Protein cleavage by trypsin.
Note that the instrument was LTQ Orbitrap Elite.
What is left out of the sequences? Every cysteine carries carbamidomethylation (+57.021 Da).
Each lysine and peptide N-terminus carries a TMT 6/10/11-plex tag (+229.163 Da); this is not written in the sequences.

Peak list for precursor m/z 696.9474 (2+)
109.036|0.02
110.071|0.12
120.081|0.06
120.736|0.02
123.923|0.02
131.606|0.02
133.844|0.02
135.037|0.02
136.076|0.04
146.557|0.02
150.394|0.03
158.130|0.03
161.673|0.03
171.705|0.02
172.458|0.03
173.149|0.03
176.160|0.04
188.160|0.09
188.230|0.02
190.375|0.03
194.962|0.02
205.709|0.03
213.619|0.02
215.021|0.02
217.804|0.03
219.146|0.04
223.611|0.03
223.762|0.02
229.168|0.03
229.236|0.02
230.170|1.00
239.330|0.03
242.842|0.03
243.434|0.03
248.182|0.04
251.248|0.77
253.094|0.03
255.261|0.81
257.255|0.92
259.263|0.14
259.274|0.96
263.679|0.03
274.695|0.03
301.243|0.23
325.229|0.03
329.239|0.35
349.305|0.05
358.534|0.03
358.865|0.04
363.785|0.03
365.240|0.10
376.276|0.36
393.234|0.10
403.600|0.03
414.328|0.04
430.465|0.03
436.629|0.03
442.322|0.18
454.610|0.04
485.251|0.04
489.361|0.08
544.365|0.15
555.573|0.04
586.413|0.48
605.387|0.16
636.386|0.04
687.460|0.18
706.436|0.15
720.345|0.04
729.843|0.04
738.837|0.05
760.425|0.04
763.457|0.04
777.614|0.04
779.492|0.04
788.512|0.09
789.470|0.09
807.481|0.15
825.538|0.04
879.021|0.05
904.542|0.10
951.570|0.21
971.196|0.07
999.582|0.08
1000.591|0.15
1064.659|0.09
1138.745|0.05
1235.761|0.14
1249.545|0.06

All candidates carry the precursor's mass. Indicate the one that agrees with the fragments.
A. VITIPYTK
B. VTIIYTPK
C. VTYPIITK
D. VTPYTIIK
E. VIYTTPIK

VIYTTPIK (E). In terms of matched b and y ions, the counts are 5 for A, 3 for B, 3 for C, 5 for D and 13 for E.

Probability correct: 99%
Labelled peaks: 230.170 = cleaved tag, 586.413 = y3, 376.276 = y1, 329.239 = b1, 301.243 = a1, 951.570 = y6, 442.322 = b2, 687.460 = y4, 605.387 = b3, 807.481 = b5, 706.436 = b4, 904.542 = b6, 789.470 = b5-H2O, 1064.659 = y7, 788.512 = y5, 489.361 = y2, 136.076 = imm Y, 414.328 = a2, 779.492 = a5